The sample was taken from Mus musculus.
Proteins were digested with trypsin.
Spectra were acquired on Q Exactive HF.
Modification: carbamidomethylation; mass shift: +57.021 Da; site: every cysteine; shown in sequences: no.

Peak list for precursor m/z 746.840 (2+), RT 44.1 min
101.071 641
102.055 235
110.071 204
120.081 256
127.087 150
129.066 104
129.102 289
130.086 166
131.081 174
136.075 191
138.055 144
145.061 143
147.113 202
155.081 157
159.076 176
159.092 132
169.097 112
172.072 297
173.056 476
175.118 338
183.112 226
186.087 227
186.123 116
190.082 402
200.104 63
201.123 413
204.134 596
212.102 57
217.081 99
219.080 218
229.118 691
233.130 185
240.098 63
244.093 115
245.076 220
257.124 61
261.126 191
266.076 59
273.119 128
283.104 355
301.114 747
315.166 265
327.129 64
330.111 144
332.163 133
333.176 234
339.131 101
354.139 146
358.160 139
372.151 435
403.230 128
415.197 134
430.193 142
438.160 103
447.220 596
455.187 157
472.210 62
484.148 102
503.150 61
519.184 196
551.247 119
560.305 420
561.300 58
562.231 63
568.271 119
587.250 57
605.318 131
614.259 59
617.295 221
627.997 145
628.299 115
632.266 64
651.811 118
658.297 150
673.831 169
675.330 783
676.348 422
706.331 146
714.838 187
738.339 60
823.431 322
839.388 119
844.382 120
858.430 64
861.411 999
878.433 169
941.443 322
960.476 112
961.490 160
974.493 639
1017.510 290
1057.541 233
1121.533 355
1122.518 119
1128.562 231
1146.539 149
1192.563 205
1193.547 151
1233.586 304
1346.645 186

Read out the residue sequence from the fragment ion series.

The precursor's neutral mass is 1491.665 Da, given m/z 746.840 and charge 2+.

y series, read from the C-terminus, starting from water plus a proton (19.018):
y1 147.113: +128.095 = K
y2 204.134: +57.021 = G
y3 333.176: +129.042 = E
y4 447.220: +114.044 = N
y5 560.305: +113.085 = L/I
y6 675.330: +115.025 = D
y7 861.411: +186.081 = W
y8 974.493: +113.082 = L/I
y9 1121.533: +147.040 = M(+15.99)
y10 1192.563: +71.030 = A
Subtract the last y ion from the whole peptide (MH+): 300.11 = a gap (could be H + Y, or N + W, in either order)

Stepping through the b ions from the N-terminus, beginning from a proton (1.007):
b2 173.056: +172.049 = a gap (could be D + G, in either order)
b3 301.114: +128.058 = Q
b4 372.151: +71.037 = A
b5 519.184: +147.033 = M(+15.99)
b6 632.266: +113.082 = L/I

The steps fix {172.049}QAM[+15.9949]LWDLNEGK, where a mass stands for residues that they leave open. L is written for L/I.

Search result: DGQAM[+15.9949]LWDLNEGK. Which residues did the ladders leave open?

The gap of 172.049 is DG, calculated 172.048.
Its calculated mass is 1491.666 Da, and the precursor gives 1491.665.

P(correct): 0.99
Annotated peaks:
ion	m/z
y1	147.113
y2	204.134
y3	333.176
y4	447.220
y5	560.305
y6	675.330
y7	861.411
y8	974.493
y9	1121.533
y10	1192.563
b2	173.056
b3	301.114
b4	372.151
b5	519.184
b6	632.266
y1-18	129.102
y1-17	130.086
y2-18	186.123
y3-18	315.166
y4-17	430.193
y6-17	658.297
y7-17	844.382
y10-64	1128.562
y11-18^2	651.811
b3-18	283.104
b4-18	354.139
b5-64	455.187
b6-64	568.271
b6-18	614.259
a2	145.061
a3	273.119
prec-64^2	714.838
int GQ	186.087
int QA	200.104
int AM[+15.9949]	219.080
int M[+15.9949]L-28	233.130
int NE	244.093
int GQA	257.124
int M[+15.9949]L	261.126
int AM[+15.9949]L	332.163
int LWD	415.197
int M[+15.9949]LWD	562.231
Q immonium	101.071
E immonium	102.055
W immonium	159.092
Probably co-isolated: LDETGNLM[+15.9949]ISEGHFASETIR, charge 3, m/z 746.02; its peaks: y1 175.118, b2 229.118, b3 358.160, y7 823.431, y9 1017.510, y11 1233.586